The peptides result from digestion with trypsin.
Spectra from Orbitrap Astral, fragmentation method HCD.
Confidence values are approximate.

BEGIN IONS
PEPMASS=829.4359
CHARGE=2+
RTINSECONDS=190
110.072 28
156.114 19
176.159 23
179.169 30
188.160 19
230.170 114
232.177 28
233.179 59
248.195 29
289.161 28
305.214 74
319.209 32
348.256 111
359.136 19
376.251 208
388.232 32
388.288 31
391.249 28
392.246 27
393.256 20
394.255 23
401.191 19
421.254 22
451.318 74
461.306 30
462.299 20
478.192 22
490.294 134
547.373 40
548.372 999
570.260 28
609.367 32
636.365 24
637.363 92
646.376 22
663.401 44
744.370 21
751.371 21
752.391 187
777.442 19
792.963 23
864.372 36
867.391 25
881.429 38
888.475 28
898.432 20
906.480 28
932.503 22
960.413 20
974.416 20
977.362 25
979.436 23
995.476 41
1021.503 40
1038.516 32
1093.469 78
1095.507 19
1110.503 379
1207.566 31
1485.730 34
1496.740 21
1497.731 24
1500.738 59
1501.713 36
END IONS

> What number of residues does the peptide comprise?
The peptide is 9 residues long.

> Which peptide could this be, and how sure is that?
1. [TMTpro]-ANFDENDPK[TMTpro] 0.99

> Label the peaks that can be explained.
  305.214 cleaved tag
  348.256 a1
  376.251 b1
  451.318 y1
  462.299 a2
  490.294 b2
  548.372 y2
  609.367 a3
  637.363 b3
  646.376 y3-NH3
  663.401 y3
  752.391 b4
  777.442 y4
  881.429 b5
  888.475 y5-H2O
  906.480 y5
  995.476 b6
  1021.503 y6
  1093.469 b7-NH3
  1110.503 b7
  1207.566 b8

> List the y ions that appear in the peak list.
y1, y2, y3, y4, y5 and y6.

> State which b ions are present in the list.
b1, b2, b3, b4, b5, b6, b7 and b8.

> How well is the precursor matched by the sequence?
Error -1.9 ppm vs. calculated m/z 829.4375.

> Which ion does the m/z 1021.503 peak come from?
The ion y6 accounts for m/z 1021.503: the last 6 residues (DENDPK), charge 1+.